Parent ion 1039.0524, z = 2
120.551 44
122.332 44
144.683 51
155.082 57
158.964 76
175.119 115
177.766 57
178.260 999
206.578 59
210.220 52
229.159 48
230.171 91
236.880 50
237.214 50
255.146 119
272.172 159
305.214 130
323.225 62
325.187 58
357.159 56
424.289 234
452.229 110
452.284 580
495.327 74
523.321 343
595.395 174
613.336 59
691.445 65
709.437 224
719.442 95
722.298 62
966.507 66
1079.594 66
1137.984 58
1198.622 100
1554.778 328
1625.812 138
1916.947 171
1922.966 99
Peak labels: y1 = 175.12, y2 = 272.17, y5 = 595.40, y6 = 709.44, y10 = 1198.62, y13 = 1554.78, y14 = 1625.81, b1 = 452.28, b2 = 523.32, b4 = 719.44, b6 = 966.51, b7 = 1079.59, y2-NH3 = 255.15, a1 = 424.29, a2 = 495.33, a4 = 691.45, internal NPI = 325.19, internal PVC[Carbamidomethyl] = 357.16, intact tag = 305.21
Candidate sequences:
#1 [TMTpro]-FAPVC[Carbamidomethyl]SIC[Carbamidomethyl]ENPIIPR: 0.99
PTMs: a TMTpro tag on the N-terminus, carbamidomethylation on C5 and carbamidomethylation on C8
Formula: C86[13C]7H150N22[15N]2O25S2
Calculated mass: 2076.0821 Da
Cleavages seen: 10 of 14
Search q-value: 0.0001
From protein: Filamin-binding LIM protein 1 (Fblim1, Q71FD7)
Location: 301-315
Organism: Mus musculus
Measured neutral mass: 2076.090 Da
Order not shown by the fragments: P3-V4, C8-E9, P11-I13

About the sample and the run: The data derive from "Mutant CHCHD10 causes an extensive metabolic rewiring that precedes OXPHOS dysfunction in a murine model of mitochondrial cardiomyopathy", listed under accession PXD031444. The analysed material came from Mus musculus. Experimental condition: material: heart. Cleaved with trypsin. Note that the data were acquired on Orbitrap Fusion Lumos with HCD fragmentation.